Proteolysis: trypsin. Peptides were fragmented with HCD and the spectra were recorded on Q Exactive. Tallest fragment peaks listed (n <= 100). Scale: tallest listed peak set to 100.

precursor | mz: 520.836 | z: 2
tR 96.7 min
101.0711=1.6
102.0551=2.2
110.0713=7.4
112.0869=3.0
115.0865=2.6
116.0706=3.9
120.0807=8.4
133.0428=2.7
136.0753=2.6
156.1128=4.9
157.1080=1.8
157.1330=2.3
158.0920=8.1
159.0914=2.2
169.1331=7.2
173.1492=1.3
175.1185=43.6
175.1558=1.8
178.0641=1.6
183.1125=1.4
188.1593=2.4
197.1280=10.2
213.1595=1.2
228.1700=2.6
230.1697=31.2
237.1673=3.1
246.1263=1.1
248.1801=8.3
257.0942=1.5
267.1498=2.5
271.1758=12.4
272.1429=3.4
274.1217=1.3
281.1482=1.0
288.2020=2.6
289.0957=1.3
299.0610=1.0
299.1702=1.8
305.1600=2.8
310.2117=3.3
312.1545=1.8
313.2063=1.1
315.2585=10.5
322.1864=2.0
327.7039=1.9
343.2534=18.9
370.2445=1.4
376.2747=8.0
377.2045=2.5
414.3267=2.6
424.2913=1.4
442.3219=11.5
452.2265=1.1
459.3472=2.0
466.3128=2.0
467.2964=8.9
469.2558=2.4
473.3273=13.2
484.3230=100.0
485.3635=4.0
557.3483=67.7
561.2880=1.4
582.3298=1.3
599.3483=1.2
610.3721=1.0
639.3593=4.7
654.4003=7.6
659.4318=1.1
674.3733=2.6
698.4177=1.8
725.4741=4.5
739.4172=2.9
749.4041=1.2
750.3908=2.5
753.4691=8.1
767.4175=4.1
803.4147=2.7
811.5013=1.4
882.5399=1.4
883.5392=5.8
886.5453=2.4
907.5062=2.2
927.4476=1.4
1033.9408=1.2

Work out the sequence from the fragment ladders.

With a charge of 2+, the precursor at m/z 520.836 amounts to 1039.657 Da as a neutral molecule.

From a start of water plus a proton (19.018), the y ions read from the C-terminal end:
y1 175.1185: +156.1007 = R
y2 288.2020: +113.0835 = L/I
y4 484.3230: +196.1210 = a gap that could be P + V
y5 599.3483: +115.0253 = D
y6 698.4177: +99.0694 = V
Subtract the last y ion from the whole peptide (MH+): 342.25 = L/I with the terminal +229.16

For the b series, read from the N-terminus and start from a proton (1.007):
b1 343.2534: +342.2461 = L/I with the terminal +229.16
b2 442.3219: +99.0685 = V
b3 557.3483: +115.0264 = D
b4 654.4003: +97.0520 = P
b5 753.4691: +99.0688 = V
From the last b ion to the whole peptide (MH+, less water): 269.19 = a gap that could be L/I + R

Result: [+229.1629]-LVDPVLR, 1039.659 Da (calculated). Telling L from I takes more than these masses.

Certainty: 99%
Explained peaks:
- imm(R-NH3), 112.09
- y1-H2O, 157.11
- y1-NH3, 158.09
- internal PV-CO, 169.13
- y1, 175.12
- internal PV, 197.13
- internal VL, 213.16
- intact tag, 230.17
- y2-NH3, 271.18
- y2, 288.20
- internal PVL, 310.21
- internal VDP, 312.15
- a1, 315.26
- b1, 343.25
- y3-NH3, 370.24
- a2, 414.33
- b2, 442.32
- y4-H2O, 466.31
- y4-NH3, 467.30
- y4, 484.32
- b3, 557.35
- y5, 599.35
- b4, 654.40
- y6, 698.42
- a5, 725.47
- b5, 753.47